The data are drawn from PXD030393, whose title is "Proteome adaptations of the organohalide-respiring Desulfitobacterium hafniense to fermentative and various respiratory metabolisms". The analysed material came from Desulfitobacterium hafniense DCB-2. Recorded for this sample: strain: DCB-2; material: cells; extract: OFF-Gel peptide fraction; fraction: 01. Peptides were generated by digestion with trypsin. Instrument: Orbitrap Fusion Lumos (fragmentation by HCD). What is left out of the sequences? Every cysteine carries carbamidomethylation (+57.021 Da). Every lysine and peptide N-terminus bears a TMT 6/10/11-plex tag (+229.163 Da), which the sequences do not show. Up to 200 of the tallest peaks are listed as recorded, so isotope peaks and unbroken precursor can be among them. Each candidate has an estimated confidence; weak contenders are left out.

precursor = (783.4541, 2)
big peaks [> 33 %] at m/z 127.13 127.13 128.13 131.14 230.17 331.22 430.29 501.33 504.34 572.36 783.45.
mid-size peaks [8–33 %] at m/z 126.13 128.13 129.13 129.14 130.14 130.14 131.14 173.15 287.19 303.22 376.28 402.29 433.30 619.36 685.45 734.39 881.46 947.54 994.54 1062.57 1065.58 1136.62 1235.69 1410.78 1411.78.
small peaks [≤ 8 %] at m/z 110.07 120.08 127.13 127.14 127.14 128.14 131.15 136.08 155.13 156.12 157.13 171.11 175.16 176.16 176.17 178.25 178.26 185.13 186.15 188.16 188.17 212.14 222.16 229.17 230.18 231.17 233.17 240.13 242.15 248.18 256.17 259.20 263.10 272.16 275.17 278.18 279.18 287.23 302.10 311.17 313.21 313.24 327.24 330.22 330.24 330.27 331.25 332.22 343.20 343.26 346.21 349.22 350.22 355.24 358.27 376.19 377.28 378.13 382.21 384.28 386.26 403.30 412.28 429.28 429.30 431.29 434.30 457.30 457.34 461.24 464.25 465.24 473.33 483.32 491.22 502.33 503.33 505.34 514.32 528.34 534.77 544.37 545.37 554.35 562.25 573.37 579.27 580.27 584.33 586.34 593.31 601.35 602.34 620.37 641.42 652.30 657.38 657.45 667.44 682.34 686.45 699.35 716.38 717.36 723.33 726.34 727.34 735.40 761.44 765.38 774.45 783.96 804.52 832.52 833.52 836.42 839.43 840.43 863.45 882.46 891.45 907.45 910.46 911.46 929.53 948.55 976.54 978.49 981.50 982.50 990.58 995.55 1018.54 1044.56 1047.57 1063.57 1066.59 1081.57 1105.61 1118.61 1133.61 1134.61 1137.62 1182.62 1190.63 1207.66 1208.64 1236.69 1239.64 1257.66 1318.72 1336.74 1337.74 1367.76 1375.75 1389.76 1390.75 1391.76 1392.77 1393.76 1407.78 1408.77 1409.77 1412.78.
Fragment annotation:
m/z 376.28: y1
m/z 433.30: y2
m/z 504.34: y3
m/z 619.36: y4
m/z 734.39: y5
m/z 881.46: y6
m/z 994.54: y7
m/z 1065.58: y8
m/z 1136.62: y9
m/z 1235.69: y10
m/z 331.22: b1
m/z 430.29: b2
m/z 501.33: b3
m/z 572.36: b4
m/z 685.45: b5
m/z 832.52: b6
m/z 947.54: b7
m/z 1062.57: b8
m/z 1133.61: b9
m/z 1190.63: b10
m/z 358.27: y1-H2O
m/z 601.35: y4-H2O
m/z 602.34: y4-NH3
m/z 716.38: y5-H2O
m/z 717.36: y5-NH3
m/z 863.45: y6-H2O
m/z 976.54: y7-H2O
m/z 1047.57: y8-H2O
m/z 1118.61: y9-H2O
m/z 412.28: b2-H2O
m/z 483.32: b3-H2O
m/z 554.35: b4-H2O
m/z 667.44: b5-H2O
m/z 929.53: b7-H2O
m/z 1044.56: b8-H2O
m/z 303.22: a1
m/z 402.29: a2
m/z 473.33: a3
m/z 544.37: a4
m/z 657.45: a5
m/z 804.52: a6
m/z 1105.61: a9
m/z 774.45: parent-H2O^2+
m/z 783.45: parent^2+
m/z 157.13: internal AL-CO
m/z 171.11: internal VA
m/z 185.13: internal AL
m/z 242.15: internal VAA
m/z 256.17: internal AAL
m/z 263.10: internal FD
m/z 302.10: internal DDA
m/z 355.24: internal VAAL
m/z 376.19: internal LFD
m/z 378.13: internal FDD
m/z 491.22: internal LFDD
m/z 120.08: immonium F
m/z 230.17: tag ion
m/z 126.13: reporter
m/z 127.13: reporter
m/z 127.13: reporter
m/z 127.13: reporter
m/z 127.14: reporter
m/z 127.14: reporter
m/z 128.13: reporter
m/z 128.13: reporter
m/z 128.14: reporter
m/z 129.13: reporter
m/z 129.14: reporter
m/z 130.14: reporter
m/z 130.14: reporter
m/z 131.14: reporter
m/z 131.14: reporter
m/z 131.15: reporter
m/z 231.17: tag ion 13C
m/z 332.22: b1 13C
m/z 377.28: y1 13C
m/z 403.30: a2 13C
m/z 431.29: b2 13C
m/z 434.30: y2 13C
m/z 502.33: b3 13C
m/z 503.33: b3 13C2
m/z 505.34: y3 13C
m/z 545.37: a4 13C
m/z 573.37: b4 13C
m/z 620.37: y4 13C
m/z 686.45: b5 13C
m/z 735.40: y5 13C
m/z 783.96: parent^2+ 13C
m/z 833.52: b6 13C
m/z 882.46: y6 13C
m/z 948.55: b7 13C
m/z 995.55: y7 13C
m/z 1063.57: b8 13C
m/z 1066.59: y8 13C
m/z 1134.61: b9 13C
m/z 1137.62: y9 13C
m/z 1236.69: y10 13C
Matches: {"TVAALFDDAGK": "99%"}
Modified residues: only the fixed ones
Elemental formula: C65[13C]8H118N14[15N]2O21
Explained intensity: 84%
Bond coverage: 10 of 10
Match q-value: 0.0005
Species: Desulfitobacterium hafniense
Neutral mass: 1564.894 Da
Peptide ends: one end was not made by the enzyme
Order not fixed by the main ion series: none